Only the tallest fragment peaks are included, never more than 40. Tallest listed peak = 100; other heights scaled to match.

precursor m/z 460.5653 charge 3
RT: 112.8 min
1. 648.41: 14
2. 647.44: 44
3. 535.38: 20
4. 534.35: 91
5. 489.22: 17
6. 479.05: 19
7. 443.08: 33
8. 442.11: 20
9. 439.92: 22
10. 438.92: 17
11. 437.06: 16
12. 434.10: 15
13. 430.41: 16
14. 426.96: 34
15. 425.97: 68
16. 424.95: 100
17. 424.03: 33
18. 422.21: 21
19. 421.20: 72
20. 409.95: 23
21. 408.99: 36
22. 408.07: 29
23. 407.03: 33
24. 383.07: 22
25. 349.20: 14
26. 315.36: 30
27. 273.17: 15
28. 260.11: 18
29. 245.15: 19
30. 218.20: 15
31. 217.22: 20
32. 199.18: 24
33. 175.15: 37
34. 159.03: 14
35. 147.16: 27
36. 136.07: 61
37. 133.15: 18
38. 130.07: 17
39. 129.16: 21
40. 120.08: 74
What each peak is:
y1 +R: 175.15
y3 +MD: 421.20
y4 +I: 534.35
y5 +L: 647.44
b2 +AG: 129.16
b3 +M: 260.11
b5 +QT: 489.22
b8++ +PFL: 424.03
y2-NH3: 273.17
imm(F): 120.08
y3 iso1: 422.21
y4 iso1: 535.38
y5 iso1: 648.41
Ranking:
1. AGMQTPFLIMDR, 99%
Mods: none | Elemental formula: C60H98N16O17S2 | Error: +0.2 ppm | Matched intensity: 38% | Bonds covered: 7 of 11 | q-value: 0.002 | Protein: Coagulation factor V (F5, P12259) | Organism: Homo sapiens | Order taken from the database: A1-G2, Q4-T5, P6-F7, M10-D11

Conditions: Species of origin: Homo sapiens. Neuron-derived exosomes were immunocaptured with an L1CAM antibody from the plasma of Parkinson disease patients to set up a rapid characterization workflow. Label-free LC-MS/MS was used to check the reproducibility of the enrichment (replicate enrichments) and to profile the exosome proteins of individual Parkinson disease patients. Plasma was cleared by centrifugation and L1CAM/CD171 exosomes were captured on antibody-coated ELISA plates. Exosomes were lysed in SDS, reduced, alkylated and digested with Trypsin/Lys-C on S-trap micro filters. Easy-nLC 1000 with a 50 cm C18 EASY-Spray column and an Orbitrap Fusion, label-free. Sample details: material: neuron-derived exosomes from blood plasma; extract: L1CAM immunocapture, S-trap tryptic digest. The digesting enzyme was trypsin. Data were collected with HCD fragmentation on Orbitrap Fusion. Expect fragment mass errors of up to 0.5 m/z.